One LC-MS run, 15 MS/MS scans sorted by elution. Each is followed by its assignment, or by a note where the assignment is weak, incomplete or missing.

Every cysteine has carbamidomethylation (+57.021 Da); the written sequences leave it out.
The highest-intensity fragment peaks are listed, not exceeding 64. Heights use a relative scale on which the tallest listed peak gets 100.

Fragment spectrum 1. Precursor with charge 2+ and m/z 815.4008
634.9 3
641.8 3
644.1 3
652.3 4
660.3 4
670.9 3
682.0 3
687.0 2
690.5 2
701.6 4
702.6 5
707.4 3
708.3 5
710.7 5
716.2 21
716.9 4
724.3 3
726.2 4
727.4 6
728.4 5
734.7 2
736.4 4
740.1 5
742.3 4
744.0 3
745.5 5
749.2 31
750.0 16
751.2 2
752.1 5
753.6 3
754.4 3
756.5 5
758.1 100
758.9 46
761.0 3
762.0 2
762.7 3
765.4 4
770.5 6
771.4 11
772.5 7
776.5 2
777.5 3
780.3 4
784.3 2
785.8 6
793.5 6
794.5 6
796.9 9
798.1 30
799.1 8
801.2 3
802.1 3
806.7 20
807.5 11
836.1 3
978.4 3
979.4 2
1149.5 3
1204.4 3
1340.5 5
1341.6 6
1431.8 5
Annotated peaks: 978.4 (y(9)) | 1204.4 (y(11)) | 652.3 (b(5)) | 749.2 (b(13)^2) | 806.7 (precursor-18^2)
Potential peptides: {"LRRPEGASNETERD": "90%"}
Mass error: +0.2 ppm
From protein: Peroxisomal membrane protein PEX14 (Pex14, Q9R0A0)
Position in protein: 363-376

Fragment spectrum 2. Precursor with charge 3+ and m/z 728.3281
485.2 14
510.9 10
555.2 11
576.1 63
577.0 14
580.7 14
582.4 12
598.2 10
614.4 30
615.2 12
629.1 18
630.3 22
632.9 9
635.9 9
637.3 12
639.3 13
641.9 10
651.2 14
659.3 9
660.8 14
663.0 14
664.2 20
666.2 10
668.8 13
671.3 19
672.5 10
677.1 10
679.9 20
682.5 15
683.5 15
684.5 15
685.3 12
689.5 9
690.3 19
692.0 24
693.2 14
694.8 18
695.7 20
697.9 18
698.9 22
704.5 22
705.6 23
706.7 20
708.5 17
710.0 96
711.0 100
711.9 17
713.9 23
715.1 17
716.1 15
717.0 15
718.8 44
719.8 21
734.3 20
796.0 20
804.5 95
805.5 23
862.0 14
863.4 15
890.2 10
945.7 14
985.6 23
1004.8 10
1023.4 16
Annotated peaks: 734.3 (y(7)) | 863.4 (y(8)) | 1023.4 (y(9)) | 704.5 (y(12)^2) | 804.5 (y(14)^2) | 862.0 (y(15)^2) | 985.6 (y(17)^2) | 576.1 (b(5)) | 660.8 (b(11)^2) | 890.2 (b(8) or b(16)^2) | 577.0 (b(5) isotope)
Potential peptides: {"GRSCDSLNNRCEGSSVQTR": "99%"}
Mass error: +1.0 ppm
From protein: Thrombospondin-1 (Thbs1, P35441)
Position in protein: 403-421

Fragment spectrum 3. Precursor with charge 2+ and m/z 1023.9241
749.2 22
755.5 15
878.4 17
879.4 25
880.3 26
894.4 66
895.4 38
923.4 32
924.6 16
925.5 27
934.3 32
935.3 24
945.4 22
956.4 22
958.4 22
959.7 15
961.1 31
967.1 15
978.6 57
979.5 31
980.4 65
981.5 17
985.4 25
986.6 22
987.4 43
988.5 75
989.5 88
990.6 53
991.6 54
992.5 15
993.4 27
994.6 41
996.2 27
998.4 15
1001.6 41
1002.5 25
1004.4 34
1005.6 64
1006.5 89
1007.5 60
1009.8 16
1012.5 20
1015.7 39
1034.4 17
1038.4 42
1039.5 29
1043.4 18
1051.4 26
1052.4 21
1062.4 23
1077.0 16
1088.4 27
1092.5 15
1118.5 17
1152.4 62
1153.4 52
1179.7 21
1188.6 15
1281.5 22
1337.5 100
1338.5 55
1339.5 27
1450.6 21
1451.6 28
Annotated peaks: 878.4 (y(7)) | 1038.4 (y(8)) | 1152.4 (y(9)) | 1337.5 (y(11)) | 1450.6 (y(12)) | 879.4 (y(15)^2) | 1281.5 (b(11)-17) | 749.2 (y(6) or b(7)-18) | 1015.7 (precursor-17^2) | 1039.5 (y(8) isotope) | 1153.4 (y(9) isotope) | 1338.5 (y(11) isotope)
Potential peptides: {"CESGYIGKNCECQTQGR": "90%"}
Mass error: -0.8 ppm
From protein: Integrin beta-2 (Itgb2, P11835)
Position in protein: 473-489

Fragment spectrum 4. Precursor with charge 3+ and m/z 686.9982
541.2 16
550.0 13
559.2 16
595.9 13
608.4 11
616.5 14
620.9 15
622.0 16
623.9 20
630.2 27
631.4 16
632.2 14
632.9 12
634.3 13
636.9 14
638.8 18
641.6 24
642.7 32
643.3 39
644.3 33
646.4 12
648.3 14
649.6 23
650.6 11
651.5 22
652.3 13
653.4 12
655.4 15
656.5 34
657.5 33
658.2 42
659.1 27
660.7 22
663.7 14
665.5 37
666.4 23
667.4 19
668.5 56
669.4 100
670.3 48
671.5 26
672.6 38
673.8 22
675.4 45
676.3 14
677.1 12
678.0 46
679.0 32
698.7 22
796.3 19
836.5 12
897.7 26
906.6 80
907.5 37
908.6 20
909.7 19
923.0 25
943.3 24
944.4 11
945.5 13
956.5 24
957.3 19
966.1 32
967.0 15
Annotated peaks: 796.3 (y(7)) | 943.3 (y(8)) | 966.1 (y(16)^2) | 906.6 (b(15)^2) | 944.4 (y(8) isotope)
Potential peptides: {"KDTKEIYTHFTCATDTK": "95%"}
Mass error: -0.0 ppm

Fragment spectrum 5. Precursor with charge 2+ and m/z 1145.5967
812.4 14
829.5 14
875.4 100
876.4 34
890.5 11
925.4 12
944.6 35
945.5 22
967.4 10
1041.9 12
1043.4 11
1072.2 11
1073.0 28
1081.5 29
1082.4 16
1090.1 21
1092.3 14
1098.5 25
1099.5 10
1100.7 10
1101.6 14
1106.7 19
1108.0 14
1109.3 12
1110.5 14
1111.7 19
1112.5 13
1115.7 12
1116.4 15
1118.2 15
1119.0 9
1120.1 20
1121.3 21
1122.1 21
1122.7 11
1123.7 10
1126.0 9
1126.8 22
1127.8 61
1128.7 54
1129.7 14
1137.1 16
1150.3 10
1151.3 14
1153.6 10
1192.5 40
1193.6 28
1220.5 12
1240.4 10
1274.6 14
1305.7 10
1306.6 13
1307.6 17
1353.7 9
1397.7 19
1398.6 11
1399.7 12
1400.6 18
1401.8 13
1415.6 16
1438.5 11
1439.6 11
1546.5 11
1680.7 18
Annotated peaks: 875.4 (y(7)) | 1192.5 (y(10)) | 1307.6 (y(11)) | 1438.5 (y(12)) | 1680.7 (y(14)) | 890.5 (y(15)^2) | 1098.5 (b(10)) | 1415.6 (b(13)) | 1397.7 (b(13)-18) | 1081.5 (b(10)-17 or y(19)^2) | 876.4 (y(7) isotope) | 1099.5 (b(10) isotope) | 1193.6 (y(10) isotope) | 1398.6 (b(13)-18 isotope) | 1439.6 (y(12) isotope)
Potential peptides: {"QLIVGVNKMDSTEPPYSQKR": "90%"}
Mass error: +0.1 ppm
From protein: Elongation factor 1-alpha 1 (Eef1a1, P10126)
Position in protein: 147-166

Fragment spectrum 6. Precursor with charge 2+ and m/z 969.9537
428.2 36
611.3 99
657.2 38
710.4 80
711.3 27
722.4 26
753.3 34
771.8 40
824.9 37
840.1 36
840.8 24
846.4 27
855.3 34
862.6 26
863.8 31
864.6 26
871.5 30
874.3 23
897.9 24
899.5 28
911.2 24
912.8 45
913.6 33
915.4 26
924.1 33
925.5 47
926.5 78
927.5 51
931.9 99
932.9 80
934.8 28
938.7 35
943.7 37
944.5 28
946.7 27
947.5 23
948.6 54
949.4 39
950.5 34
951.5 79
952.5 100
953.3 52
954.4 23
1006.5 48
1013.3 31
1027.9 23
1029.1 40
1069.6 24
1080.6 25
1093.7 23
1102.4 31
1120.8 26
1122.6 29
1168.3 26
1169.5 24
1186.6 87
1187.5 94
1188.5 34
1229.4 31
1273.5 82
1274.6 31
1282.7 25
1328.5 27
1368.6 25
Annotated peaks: 611.3 (y(5)) | 710.4 (y(6)) | 926.5 (y(8)) | 1186.6 (y(10)) | 1273.5 (y(11)) | 840.8 (y(14)^2) | 897.9 (y(15)^2) | 753.3 (b(7)) | 1013.3 (b(9)) | 1229.4 (b(11)) | 1328.5 (b(12)) | 711.3 (y(6) isotope) | 927.5 (y(8) isotope) | 1274.6 (y(11) isotope)
Potential peptides: {"SGDFQMSPYTDVPKNPR": "90%"}
Mass error: -0.7 ppm
From protein: Protein HEG homolog 1 (Heg1, E9Q7X6)
Position in protein: 1243-1259

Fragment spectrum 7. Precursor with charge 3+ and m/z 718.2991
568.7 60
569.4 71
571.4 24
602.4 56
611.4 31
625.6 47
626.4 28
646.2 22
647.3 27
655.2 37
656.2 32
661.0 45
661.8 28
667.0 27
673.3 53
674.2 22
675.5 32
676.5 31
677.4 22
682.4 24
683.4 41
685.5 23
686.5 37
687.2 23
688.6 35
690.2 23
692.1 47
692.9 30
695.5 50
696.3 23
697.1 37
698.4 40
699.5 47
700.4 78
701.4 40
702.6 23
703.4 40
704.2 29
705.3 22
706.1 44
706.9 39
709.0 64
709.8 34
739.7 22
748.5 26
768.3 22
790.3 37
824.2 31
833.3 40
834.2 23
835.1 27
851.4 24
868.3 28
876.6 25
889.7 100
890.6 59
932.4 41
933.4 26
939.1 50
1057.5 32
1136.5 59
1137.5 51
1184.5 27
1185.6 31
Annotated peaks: 673.3 (y(6)) | 833.3 (y(7)) | 932.4 (y(8)) | 611.4 (b(10)^2) | 661.0 (b(11)^2) | 674.2 (y(6) isotope) | 834.2 (y(7) isotope) | 933.4 (y(8) isotope)
Potential peptides: {"CLDVDECETVVCPGENEK": "60%"}

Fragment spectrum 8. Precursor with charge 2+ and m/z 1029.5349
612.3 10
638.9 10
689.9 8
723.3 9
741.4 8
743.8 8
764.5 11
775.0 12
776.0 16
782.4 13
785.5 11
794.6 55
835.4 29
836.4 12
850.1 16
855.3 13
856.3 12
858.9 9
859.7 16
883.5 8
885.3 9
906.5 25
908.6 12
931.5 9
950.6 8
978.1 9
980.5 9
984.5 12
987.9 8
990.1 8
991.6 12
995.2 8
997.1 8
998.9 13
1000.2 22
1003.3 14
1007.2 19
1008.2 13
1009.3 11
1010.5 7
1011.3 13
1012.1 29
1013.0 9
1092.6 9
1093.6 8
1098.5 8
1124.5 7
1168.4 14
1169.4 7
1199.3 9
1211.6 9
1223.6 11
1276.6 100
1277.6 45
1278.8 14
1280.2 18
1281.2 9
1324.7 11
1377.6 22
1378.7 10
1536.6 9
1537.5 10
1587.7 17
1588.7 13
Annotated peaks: 835.4 (y(7)) | 906.5 (y(8)) | 1092.6 (y(10)) | 1276.6 (y(12)) | 638.9 (y(12)^2) | 1377.6 (y(13)) | 1587.7 (y(15)) | 794.6 (y(15)^2) | 858.9 (y(16)^2) | 908.6 (y(17)^2) | 782.4 (b(7)) | 1223.6 (b(12)) | 764.5 (b(7)-18) | 1124.5 (a(11)) | 836.4 (y(7) isotope) | 1277.6 (y(12) isotope) | 1378.7 (y(13) isotope) | 1588.7 (y(15) isotope)
Potential peptides: {"ELVEPLTPSGEAPNQAHLR": "90%"}
Mass error: +0.5 ppm
From protein: Epidermal growth factor receptor (Egfr, Q01279)
Position in protein: 689-707

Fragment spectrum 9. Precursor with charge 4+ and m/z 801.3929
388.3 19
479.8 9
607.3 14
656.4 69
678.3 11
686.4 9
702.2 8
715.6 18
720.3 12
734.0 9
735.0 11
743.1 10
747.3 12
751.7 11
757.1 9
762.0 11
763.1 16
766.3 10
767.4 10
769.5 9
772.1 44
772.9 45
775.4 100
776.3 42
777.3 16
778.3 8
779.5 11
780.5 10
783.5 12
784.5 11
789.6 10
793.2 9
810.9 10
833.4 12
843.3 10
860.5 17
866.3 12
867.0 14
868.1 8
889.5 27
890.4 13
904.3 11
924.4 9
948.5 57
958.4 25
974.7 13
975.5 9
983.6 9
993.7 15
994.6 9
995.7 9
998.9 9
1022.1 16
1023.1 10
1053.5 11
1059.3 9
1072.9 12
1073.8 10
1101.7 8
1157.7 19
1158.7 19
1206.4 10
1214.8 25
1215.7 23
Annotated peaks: 607.3 (y(5)) | 678.3 (y(6)) | 775.4 (y(7)) | 889.5 (y(8)) | 1206.4 (y(11)) | 833.4 (b(7)) | 1157.7 (b(20)^2) | 772.1 (b(20)^3) | 1214.8 (b(21)^2) | 715.6 (y(19)^3 or b(18)^3) | 1059.3 (b(9) or y(10)) | 1072.9 (y(19)^2 or b(18)^2) | 776.3 (y(7) isotope) | 890.4 (y(8) isotope)
Potential peptides: {"DSFMSQHPEKPKKDLDIFGLNPADESTR": "90%"}
Mass error: +0.8 ppm
From protein: Platelet-derived growth factor receptor alpha (Pdgfra, P26618)
Position in protein: 691-718

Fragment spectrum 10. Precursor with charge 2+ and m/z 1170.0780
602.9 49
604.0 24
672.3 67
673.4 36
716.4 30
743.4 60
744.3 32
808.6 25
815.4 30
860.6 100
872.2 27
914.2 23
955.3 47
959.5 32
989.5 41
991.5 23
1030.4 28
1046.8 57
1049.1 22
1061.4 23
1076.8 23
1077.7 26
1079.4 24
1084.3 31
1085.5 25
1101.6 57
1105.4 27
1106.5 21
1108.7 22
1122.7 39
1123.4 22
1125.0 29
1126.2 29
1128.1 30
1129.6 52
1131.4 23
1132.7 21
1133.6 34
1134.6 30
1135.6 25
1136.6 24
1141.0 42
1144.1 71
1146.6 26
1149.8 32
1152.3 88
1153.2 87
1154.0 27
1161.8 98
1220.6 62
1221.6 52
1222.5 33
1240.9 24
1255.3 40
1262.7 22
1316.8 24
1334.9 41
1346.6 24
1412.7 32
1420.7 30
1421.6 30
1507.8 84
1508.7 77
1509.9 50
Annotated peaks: 672.3 (y(6)) | 743.4 (y(7)) | 872.2 (y(8)) | 959.5 (y(9)) | 1133.6 (y(11)) | 1220.6 (y(12)) | 1420.7 (y(14)) | 1507.8 (y(15)) | 860.6 (y(17)^2) | 1049.1 (y(20)^2) | 716.4 (b(6)-17) | 815.4 (b(7)-17) | 989.5 (b(9)-17) | 1101.6 (b(10)-18) | 673.4 (y(6) isotope) | 744.3 (y(7) isotope) | 1134.6 (y(11) isotope) | 1221.6 (y(12) isotope) | 1421.6 (y(14) isotope) | 1508.7 (y(15) isotope)
Potential peptides: {"QNYVDLVSSLSSSSEAPSQGKR": "99%"}
Mass error: +0.6 ppm
From protein: Enoyl-CoA delta isomerase 2 (Eci2, Q9WUR2)
Position in protein: 107-128

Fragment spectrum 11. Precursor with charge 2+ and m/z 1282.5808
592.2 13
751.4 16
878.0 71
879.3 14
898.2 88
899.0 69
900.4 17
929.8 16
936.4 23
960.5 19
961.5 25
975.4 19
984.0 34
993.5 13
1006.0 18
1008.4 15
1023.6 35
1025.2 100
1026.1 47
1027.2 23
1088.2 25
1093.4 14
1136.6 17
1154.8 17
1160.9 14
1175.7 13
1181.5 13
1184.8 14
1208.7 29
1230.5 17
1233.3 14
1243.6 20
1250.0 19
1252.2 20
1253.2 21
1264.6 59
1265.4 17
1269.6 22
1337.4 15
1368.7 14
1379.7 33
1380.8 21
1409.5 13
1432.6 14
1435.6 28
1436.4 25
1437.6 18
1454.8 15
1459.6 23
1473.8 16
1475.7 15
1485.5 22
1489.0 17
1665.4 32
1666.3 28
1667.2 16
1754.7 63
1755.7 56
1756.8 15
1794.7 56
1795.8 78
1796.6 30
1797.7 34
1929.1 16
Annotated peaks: 751.4 (y(7)) | 936.4 (y(9)) | 1023.6 (y(10)) | 1379.7 (y(13)) | 1754.7 (y(16)) | 878.0 (y(16)^2) | 984.0 (y(18)^2) | 1136.6 (y(21)^2) | 1409.5 (b(12)-18) | 1795.8 (b(16)-18) | 879.3 (y(8) or a(8)) | 1380.8 (y(13) isotope) | 1755.7 (y(16) isotope) | 1796.6 (b(16)-18 isotope)
Potential peptides: {"EYTGFPDPYDELNSGKGEGVAYR": "90%"}
Mass error: -1.3 ppm
From protein: Myoferlin (Myof, Q69ZN7)
Position in protein: 499-521

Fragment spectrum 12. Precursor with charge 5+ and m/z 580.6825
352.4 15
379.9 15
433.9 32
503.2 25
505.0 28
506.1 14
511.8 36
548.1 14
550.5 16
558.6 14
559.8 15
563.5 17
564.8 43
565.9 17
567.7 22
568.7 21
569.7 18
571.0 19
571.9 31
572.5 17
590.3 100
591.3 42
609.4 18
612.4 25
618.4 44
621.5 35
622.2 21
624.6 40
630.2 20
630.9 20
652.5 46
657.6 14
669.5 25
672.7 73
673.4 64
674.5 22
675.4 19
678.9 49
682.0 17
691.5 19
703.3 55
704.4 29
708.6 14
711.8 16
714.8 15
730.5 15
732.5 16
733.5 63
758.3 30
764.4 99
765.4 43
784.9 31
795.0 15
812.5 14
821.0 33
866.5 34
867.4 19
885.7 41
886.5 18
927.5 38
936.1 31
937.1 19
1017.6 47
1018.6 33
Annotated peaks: 503.2 (y(4)) | 590.3 (y(5)) | 703.3 (y(6)) | 352.4 (y(6)^2) | 866.5 (y(7)) | 433.9 (y(7)^2) | 758.3 (b(7)) | 379.9 (b(7)^2) | 764.4 (b(13)^2) | 821.0 (b(14)^2) | 936.1 (b(16)^2) | 1017.6 (b(17)^2) | 678.9 (b(17)^3) | 885.7 (b(15)^2 or b(22)^3) | 591.3 (y(5) isotope) | 704.4 (y(6) isotope) | 867.4 (y(7) isotope)
Potential peptides: {"LATDKNDPHLCDFIETYYLSEQVK": "90%"}
Mass error: +0.5 ppm
From protein: Ferritin heavy chain (Fth1, P09528)
Position in protein: 121-144

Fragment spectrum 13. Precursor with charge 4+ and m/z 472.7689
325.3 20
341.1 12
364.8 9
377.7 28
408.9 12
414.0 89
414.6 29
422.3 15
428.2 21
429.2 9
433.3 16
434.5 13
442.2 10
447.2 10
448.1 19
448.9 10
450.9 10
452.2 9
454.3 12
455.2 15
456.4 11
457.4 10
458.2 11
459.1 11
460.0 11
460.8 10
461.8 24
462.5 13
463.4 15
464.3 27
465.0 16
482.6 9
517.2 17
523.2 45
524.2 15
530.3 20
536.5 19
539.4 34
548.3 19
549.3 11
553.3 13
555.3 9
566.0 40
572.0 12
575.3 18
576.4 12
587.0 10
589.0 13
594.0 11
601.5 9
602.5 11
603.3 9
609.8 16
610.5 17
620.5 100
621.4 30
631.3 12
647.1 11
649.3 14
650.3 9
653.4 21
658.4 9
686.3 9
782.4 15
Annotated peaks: 536.5 (y(10)^2) | 572.0 (y(11)^2) | 620.5 (y(12)^2) | 414.0 (y(12)^3) | 548.3 (b(5)) | 649.3 (b(6)) | 523.2 (b(10)^2) | 601.5 (b(12)^2)
Potential peptides: {"TFVSITPAEVGVLVGKDR": "90%"}
Mass error: -0.0 ppm
From protein: Profilin-1 (Pfn1, P62962)
Position in protein: 39-56

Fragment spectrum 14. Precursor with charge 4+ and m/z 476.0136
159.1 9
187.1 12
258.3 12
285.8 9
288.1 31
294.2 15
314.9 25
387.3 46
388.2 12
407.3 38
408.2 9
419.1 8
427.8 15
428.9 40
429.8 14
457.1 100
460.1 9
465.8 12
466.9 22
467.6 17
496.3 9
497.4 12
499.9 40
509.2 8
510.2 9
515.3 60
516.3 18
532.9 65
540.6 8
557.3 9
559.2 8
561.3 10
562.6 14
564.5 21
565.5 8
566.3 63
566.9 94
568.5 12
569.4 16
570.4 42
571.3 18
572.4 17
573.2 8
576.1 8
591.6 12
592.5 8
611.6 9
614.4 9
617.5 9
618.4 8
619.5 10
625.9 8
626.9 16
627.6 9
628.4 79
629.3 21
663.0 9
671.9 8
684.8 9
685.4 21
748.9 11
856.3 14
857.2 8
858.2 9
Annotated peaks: 288.1 (y(2)) | 387.3 (y(3)) | 515.3 (y(4)) | 258.3 (y(4)^2) | 628.4 (y(5)) | 314.9 (y(5)^2) | 428.9 (y(7)^2) | 564.5 (y(10)^2) | 671.9 (y(13)^2) | 858.2 (y(17)^2) | 187.1 (b(2)) | 559.2 (b(6)) | 497.4 (y(4)-18) | 407.3 (b(10)-18^2) | 159.1 (a(2)) | 388.2 (y(3) isotope) | 516.3 (y(4) isotope) | 629.3 (y(5) isotope)
Potential peptides: {"SVGMIAGGTGITPMLQVIR": "99%"}
Mass error: -1.1 ppm
From protein: NADH-cytochrome b5 reductase 3 (Cyb5r3, Q9DCN2)
Position in protein: 174-192

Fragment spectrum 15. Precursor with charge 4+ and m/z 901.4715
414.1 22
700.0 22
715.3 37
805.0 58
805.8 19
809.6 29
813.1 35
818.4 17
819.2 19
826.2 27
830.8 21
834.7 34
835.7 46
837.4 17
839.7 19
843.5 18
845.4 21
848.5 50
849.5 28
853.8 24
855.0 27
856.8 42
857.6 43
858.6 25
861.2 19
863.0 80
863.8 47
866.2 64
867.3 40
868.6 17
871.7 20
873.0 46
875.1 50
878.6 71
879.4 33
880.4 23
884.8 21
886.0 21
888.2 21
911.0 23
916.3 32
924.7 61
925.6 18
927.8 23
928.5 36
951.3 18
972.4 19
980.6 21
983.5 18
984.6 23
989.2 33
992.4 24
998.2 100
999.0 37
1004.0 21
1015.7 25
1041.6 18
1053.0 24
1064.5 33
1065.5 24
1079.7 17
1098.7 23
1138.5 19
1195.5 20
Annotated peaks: 414.1 (y(4)) | 715.3 (y(7)) | 700.0 (y(13)^2) | 805.0 (y(15)^2) | 878.6 (y(16)^2) | 984.6 (y(18)^2) | 818.4 (b(15)^2) | 875.1 (b(16)^2) | 924.7 (b(17)^2) | 998.2 (b(18)^2) | 843.5 (y(8) or y(23)^3)
Potential peptides: {"YLQTLTTIAAEKNSTIVFPLPVDMLQGIMGSNH": "90%"}
Mass error: +1.2 ppm
From protein: Stomatin (Stom, P54116)
Position in protein: 252-284

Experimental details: Sample from Mus musculus. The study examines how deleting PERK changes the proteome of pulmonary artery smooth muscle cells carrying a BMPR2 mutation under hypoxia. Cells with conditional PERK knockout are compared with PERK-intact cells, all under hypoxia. Recorded for this sample: material: pulmonary artery smooth muscle cells; genotype: BMPR2 mutant, PERK conditional knockout; treatment: hypoxia. Digestion was done with trypsin. Spectrometer: Orbitrap Fusion ETD. The fragment scans are low resolution (about ±0.5 m/z).